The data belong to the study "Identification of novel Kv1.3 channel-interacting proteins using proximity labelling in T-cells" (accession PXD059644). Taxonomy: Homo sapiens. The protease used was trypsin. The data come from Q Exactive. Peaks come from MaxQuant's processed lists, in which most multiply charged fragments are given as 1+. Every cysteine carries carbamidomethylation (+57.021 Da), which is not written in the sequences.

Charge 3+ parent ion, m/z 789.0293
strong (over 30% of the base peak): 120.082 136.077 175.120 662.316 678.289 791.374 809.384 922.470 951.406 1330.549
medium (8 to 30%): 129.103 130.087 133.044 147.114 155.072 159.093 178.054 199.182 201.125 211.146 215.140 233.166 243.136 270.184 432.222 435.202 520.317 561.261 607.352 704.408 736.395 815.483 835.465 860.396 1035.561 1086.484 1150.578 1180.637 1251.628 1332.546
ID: RYDQDLCYTDILFTEQER
Assignment confidence: confident, 99%
PTMs: only the fixed ones
Chemical formula: C102H153N27O36S
Theoretical neutral mass: 2364.0692 Da
Precursor mass error: -1.3 ppm
Intensity explained: 71%
Bonds covered: 13 of 17
Measured neutral mass: 2364.066 Da
Order taken from the database: R1-D3, Q4-D5, Q16-E17
Annotated peaks: F immonium 120.082; C(cam) immonium 133.044; Y immonium 136.077; y1 175.120; y3 432.222; b3 435.202; y4 561.261; y5 662.316; b5 678.289; b6 791.374; y6 809.384; y7 922.470; b7 951.406; y8 1035.561; y9 1150.578; y10 1251.628; b10 1330.549